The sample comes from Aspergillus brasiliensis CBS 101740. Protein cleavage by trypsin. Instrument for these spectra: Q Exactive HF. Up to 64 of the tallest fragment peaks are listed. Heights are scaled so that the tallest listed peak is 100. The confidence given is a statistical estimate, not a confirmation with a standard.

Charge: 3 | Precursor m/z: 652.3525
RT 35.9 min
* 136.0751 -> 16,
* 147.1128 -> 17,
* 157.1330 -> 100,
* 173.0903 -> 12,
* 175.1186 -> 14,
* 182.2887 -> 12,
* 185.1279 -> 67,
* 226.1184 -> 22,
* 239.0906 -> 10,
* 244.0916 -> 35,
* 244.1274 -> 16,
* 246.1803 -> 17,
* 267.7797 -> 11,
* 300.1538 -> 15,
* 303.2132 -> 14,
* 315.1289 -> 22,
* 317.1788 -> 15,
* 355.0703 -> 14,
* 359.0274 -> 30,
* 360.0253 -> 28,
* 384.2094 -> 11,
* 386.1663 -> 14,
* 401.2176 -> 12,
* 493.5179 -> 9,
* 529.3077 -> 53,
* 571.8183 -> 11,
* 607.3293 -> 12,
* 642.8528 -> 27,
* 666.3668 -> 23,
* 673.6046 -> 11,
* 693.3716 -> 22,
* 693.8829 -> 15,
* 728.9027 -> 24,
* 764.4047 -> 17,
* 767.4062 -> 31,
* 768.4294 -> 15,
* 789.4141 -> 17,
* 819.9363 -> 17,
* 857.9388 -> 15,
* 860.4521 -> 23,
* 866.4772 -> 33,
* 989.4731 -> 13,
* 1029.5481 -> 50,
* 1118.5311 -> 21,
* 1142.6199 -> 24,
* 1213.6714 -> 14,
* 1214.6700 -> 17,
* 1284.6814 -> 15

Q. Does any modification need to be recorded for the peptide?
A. The answer is no.

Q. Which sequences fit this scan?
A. {"LADQAATAALYVTHPERK": "almost certain, 99%"}

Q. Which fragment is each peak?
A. 136.0751 (Y immonium) | 147.1128 (y1) | 157.1330 (a2) | 173.0903 (AT internal) | 185.1279 (b2) | 226.1184 (AAT-H2O internal) | 244.0916 (DQ internal) | 244.1274 (AAT internal) | 300.1538 (b3) | 303.2132 (y2) | 315.1289 (ADQ internal) | 384.2094 (y6(2+)) | 386.1663 (ADQA internal) | 529.3077 (y4) | 571.8183 (y9(2+)) | 607.3293 (y10(2+)) | 642.8528 (y11(2+)) | 666.3668 (y5) | 693.3716 (y12(2+)) | 728.9027 (y13(2+)) | 764.4047 (y14(2+)) | 767.4062 (y6) | 819.9363 (y15-NH3(2+)) | 866.4772 (y7) | 1029.5481 (y8) | 1142.6199 (y9) | 1213.6714 (y10) | 1214.6700 (y10 M+1) | 1284.6814 (y11)

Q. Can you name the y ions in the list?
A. y1, y2, y4, y5, y6, y7, y8, y9, y10, y11, y12, y13 and y14.

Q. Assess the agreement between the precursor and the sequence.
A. Computed m/z 652.3497, giving +4.3 ppm error.